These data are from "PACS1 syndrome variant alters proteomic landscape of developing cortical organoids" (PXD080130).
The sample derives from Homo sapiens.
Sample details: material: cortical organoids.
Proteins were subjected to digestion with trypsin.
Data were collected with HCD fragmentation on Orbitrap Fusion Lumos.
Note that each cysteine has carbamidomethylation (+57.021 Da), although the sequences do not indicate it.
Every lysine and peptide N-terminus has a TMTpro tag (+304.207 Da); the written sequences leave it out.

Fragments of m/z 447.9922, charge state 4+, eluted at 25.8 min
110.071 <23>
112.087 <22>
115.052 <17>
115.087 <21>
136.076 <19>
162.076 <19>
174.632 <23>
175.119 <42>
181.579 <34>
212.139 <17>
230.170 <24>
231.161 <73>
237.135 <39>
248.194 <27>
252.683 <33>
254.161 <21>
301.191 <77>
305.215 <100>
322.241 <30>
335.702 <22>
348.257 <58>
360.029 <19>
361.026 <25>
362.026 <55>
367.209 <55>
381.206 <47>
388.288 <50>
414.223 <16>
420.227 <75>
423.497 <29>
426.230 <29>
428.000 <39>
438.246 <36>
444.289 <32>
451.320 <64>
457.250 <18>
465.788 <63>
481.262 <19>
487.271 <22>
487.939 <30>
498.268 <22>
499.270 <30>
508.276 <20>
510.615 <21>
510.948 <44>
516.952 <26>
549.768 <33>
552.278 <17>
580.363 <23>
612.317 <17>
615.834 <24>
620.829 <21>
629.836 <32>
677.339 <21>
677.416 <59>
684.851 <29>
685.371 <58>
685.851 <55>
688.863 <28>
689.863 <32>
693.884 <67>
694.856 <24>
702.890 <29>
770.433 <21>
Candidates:
1. RAS(ph)CPRPEK (99%)
PTMs: phosphorylation on S3; Elemental formula: C60[13C]14H128N19[15N]4O23PS; Calculated monoisotopic mass: 1787.9363 Da; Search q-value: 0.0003; Taxon: Homo sapiens; Neutral mass: 1787.940 Da; Order not shown by the fragments: A2-C4, P5-R6
Peak labels: 451.32 is y1; 580.36 is y2; 677.42 is y3; 465.79 is y5 2+; 231.16 is b1 2+; 615.83 is y8-H3PO4 2+; 301.19 is b3-H3PO4 2+; 381.21 is b4-H3PO4 2+; 620.83 is b8-H3PO4 2+; 423.50 is precursor-H3PO4 4+; 112.09 is immonium R-NH3; 305.22 is whole tag